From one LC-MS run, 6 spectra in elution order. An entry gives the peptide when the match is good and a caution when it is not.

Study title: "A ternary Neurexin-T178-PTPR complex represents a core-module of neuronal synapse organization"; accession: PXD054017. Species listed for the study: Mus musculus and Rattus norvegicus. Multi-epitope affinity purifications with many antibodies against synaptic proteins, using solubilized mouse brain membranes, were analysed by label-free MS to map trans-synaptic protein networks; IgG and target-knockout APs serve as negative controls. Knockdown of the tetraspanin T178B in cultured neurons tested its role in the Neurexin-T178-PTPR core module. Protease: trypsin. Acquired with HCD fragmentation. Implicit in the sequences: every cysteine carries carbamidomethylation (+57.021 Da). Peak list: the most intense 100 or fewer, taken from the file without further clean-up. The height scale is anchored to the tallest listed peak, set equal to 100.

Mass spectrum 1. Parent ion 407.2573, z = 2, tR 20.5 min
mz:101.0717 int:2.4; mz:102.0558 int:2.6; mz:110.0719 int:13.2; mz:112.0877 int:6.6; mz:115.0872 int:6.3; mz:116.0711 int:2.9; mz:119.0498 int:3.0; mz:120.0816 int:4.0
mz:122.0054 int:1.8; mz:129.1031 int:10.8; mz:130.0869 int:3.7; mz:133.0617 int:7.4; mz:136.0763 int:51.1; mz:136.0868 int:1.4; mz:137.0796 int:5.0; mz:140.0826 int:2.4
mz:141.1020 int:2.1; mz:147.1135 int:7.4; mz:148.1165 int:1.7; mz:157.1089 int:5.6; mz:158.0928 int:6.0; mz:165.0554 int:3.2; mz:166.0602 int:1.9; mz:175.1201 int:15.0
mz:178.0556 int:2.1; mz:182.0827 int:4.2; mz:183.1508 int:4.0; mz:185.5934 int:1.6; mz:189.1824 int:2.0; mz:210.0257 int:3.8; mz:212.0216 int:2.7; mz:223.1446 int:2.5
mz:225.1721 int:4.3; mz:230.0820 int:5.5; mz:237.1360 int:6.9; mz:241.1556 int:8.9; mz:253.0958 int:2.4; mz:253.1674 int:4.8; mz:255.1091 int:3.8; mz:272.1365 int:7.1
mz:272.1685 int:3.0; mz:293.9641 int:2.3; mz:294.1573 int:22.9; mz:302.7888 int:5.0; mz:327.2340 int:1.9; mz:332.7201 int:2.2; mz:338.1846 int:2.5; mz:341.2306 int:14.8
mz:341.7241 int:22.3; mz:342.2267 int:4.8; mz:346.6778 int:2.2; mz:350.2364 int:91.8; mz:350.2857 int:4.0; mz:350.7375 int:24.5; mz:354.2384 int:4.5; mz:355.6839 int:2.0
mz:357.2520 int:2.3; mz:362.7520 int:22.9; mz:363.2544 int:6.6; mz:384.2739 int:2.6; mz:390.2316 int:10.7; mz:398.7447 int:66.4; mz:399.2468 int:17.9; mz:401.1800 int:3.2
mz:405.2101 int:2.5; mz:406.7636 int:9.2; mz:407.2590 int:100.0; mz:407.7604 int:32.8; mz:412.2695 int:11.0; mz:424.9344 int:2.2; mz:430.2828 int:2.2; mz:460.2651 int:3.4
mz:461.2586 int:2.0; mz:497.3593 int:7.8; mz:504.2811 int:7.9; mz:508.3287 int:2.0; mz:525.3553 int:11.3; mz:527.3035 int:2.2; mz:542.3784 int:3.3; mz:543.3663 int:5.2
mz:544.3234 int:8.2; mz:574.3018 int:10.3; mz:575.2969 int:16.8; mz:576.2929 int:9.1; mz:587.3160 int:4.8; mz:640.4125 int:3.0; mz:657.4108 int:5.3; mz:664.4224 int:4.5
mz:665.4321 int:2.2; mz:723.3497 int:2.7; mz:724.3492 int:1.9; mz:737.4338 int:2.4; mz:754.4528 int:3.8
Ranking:
- RLAALRN	0.95
Ion assignments: 112.09 imm. R-NH3 | 133.06 y(1) | 253.17 b(2)-NH3 | 272.14 y(2)-NH3 | 332.72 b(6)-NH3++ | 341.23 b(3) | 384.27 a(4) | 398.74 precursor-NH3++ | 399.25 precursor-NH3++ M+1 | 407.26 precursor++ | 407.76 precursor++ M+1 | 412.27 b(4) | 497.36 a(5) | 508.33 b(5)-NH3 | 525.36 b(5) | 544.32 y(5) | 657.41 y(6)

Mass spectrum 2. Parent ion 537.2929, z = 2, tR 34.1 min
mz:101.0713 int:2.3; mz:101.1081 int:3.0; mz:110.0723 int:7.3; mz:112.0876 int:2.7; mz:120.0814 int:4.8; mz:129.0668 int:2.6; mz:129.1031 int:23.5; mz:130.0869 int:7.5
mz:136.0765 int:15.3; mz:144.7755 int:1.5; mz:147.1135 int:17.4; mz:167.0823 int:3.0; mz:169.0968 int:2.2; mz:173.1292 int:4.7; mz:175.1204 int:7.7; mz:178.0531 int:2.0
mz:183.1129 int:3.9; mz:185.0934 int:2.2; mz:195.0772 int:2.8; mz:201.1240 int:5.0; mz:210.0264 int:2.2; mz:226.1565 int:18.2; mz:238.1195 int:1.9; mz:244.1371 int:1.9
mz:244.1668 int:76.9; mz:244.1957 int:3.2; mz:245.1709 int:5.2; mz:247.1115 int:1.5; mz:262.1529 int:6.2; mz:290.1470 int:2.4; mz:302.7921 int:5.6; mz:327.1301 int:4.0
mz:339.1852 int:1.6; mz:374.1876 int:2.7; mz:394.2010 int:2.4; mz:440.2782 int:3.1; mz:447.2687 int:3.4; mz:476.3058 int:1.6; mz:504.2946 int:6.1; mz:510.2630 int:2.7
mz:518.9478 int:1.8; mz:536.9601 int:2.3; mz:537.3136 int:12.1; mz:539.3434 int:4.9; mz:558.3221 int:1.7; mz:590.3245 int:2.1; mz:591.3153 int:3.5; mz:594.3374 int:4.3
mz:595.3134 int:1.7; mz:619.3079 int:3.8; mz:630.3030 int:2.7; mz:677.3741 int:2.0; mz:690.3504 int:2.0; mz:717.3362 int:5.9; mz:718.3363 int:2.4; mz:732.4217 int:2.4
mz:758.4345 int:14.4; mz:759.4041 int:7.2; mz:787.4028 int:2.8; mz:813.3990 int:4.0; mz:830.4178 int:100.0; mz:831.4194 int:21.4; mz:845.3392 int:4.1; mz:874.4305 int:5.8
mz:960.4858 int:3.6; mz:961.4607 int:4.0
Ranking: unknown

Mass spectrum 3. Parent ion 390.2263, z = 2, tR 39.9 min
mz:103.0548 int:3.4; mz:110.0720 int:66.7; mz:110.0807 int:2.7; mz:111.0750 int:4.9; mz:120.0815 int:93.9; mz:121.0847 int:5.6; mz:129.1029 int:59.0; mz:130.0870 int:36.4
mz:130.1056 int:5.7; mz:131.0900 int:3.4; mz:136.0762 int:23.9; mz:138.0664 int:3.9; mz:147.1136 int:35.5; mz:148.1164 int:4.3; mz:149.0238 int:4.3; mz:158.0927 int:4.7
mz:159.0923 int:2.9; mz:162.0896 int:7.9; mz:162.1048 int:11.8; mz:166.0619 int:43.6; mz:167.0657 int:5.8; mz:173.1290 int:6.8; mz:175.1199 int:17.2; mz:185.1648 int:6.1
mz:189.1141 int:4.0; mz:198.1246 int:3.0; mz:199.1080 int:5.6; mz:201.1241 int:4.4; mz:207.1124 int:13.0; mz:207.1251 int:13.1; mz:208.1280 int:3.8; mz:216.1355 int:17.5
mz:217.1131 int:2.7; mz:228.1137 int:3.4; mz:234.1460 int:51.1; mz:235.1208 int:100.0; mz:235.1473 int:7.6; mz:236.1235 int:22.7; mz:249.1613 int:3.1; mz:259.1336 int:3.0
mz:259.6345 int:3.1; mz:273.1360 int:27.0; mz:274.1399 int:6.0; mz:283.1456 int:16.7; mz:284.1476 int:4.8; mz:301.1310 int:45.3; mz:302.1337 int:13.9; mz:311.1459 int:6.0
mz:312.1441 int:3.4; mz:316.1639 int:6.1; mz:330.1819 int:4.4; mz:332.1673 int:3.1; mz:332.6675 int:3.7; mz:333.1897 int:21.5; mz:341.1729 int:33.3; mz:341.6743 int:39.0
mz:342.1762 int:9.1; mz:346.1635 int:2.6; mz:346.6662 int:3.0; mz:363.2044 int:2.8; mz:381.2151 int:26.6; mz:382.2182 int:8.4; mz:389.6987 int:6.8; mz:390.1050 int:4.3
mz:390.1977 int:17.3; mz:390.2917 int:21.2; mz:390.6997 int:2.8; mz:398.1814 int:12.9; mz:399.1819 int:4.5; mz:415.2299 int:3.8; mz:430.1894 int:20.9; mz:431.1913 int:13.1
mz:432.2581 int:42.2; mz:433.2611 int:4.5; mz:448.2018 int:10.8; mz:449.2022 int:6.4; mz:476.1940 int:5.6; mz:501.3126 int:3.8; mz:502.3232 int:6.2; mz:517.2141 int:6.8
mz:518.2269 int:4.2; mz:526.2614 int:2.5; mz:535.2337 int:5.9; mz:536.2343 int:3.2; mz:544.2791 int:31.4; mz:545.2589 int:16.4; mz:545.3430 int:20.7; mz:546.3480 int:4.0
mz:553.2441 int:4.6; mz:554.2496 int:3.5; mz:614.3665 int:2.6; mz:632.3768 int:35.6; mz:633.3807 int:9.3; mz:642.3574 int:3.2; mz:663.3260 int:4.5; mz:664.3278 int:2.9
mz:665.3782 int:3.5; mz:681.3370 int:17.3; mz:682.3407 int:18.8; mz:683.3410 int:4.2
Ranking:
- FSIVGTR	0.95
Ion assignments: 120.08 imm. F | 121.08 imm. F M+1 | 158.09 y(1)-NH3 | 175.12 y(1) | 207.11 a(2) | 316.16 y(3)-NH3 | 330.18 b(3)-H2O | 333.19 y(3) | 415.23 y(4)-NH3 | 432.26 y(4) | 433.26 y(4) M+1 | 545.34 y(5) | 546.35 y(5) M+1 | 614.37 y(6)-H2O | 632.38 y(6) | 633.38 y(6) M+1

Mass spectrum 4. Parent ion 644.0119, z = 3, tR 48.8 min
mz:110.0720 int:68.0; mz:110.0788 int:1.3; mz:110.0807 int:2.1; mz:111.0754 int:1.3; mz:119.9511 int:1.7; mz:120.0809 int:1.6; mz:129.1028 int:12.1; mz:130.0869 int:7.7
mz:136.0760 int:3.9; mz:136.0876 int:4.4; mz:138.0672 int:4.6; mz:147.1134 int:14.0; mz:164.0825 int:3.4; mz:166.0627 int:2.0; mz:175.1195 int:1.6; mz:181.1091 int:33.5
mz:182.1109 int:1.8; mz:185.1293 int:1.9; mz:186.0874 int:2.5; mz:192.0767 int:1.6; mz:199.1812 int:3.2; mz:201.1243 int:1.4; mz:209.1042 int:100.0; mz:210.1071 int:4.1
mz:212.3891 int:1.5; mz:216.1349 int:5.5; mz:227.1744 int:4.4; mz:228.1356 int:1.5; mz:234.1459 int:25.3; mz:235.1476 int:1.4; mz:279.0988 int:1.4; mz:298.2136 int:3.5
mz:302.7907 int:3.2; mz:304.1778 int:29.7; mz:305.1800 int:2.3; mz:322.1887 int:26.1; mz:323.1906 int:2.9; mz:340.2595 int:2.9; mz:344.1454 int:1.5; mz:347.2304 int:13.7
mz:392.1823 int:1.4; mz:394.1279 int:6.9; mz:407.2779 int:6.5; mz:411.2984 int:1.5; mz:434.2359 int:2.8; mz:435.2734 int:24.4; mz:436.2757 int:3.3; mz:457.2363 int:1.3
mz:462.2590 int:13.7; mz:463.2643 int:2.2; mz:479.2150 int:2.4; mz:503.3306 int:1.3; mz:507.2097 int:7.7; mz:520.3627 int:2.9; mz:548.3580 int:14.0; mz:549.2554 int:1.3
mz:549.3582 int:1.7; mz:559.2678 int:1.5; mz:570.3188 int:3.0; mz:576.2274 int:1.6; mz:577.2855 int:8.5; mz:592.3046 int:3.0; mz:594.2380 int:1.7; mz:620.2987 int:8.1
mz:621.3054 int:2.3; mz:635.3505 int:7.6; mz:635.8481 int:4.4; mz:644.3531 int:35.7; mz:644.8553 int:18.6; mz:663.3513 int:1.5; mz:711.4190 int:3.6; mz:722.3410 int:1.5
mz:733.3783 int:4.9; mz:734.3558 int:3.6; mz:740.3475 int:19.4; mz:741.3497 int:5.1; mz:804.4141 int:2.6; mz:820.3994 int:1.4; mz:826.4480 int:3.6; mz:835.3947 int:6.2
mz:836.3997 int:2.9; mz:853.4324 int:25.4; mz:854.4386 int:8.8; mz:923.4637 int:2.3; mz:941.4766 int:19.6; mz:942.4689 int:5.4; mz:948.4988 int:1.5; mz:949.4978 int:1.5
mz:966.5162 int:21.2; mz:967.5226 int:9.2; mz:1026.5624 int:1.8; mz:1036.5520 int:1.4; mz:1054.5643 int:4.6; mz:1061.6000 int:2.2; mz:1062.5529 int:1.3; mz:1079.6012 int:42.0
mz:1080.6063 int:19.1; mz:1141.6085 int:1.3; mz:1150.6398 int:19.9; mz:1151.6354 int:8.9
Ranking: no peptide assigned
Several fragments fit a peptide of similar m/z: HALIIYDDLSK (2+, m/z 644.35): 147.11 y(1) | 209.10 b(2) | 234.15 y(2) | 322.19 b(3) | 347.23 y(3) | 435.27 b(4) | 462.26 y(4) | 548.36 b(5) | 577.29 y(5) | 711.42 b(6) | 740.35 y(6) | 826.45 b(7) | 853.43 y(7) | 941.48 b(8) | 966.52 y(8) | 1079.60 y(9) | 1150.64 y(10)

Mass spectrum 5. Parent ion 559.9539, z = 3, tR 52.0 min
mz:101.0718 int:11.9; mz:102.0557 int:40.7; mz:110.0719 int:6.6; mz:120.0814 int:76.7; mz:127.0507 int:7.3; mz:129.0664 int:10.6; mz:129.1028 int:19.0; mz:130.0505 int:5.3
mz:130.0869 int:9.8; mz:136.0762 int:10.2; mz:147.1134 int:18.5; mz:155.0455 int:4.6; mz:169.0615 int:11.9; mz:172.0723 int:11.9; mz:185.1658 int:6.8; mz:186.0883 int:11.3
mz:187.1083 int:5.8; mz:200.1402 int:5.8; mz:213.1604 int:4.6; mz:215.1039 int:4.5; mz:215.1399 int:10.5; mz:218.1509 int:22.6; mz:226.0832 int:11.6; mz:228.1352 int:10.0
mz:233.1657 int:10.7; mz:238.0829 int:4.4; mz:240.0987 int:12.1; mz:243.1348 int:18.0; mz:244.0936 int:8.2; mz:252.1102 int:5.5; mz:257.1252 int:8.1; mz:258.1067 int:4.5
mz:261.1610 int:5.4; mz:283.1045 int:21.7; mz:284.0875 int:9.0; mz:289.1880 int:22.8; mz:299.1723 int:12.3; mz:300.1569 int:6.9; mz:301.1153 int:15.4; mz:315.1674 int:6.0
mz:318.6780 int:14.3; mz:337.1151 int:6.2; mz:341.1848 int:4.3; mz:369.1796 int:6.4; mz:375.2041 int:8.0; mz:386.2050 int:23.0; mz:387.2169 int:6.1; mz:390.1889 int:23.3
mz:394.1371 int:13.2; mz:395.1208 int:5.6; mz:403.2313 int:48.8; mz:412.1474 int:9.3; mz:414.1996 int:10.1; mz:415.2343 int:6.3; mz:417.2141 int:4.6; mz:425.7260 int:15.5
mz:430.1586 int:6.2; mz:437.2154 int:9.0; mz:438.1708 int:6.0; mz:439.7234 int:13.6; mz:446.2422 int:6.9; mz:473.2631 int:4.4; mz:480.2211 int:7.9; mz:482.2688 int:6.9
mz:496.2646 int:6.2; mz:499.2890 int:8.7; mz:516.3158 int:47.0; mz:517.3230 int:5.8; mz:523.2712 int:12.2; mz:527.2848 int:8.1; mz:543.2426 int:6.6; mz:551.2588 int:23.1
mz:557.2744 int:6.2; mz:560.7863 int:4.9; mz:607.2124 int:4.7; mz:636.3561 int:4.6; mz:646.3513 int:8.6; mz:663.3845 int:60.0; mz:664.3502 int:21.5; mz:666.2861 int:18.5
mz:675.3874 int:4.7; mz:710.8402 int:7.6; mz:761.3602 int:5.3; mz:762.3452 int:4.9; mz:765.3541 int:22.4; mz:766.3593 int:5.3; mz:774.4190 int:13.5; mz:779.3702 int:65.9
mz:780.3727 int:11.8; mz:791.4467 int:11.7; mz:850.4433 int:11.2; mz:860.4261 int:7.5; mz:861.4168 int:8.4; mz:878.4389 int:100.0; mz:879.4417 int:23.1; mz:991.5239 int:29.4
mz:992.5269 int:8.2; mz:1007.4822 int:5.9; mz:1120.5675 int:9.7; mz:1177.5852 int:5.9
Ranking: none found

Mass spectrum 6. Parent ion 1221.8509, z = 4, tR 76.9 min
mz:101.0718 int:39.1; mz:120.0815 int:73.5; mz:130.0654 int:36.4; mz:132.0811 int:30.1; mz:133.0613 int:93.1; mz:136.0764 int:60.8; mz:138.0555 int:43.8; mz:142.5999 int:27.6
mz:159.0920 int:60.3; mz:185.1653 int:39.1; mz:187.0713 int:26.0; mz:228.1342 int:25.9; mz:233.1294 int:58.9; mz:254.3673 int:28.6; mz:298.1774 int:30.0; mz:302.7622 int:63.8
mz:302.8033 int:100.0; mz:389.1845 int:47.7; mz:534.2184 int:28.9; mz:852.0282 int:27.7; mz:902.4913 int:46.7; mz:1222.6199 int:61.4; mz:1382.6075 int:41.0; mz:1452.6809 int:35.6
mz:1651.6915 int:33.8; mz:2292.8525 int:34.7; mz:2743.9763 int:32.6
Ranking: not identified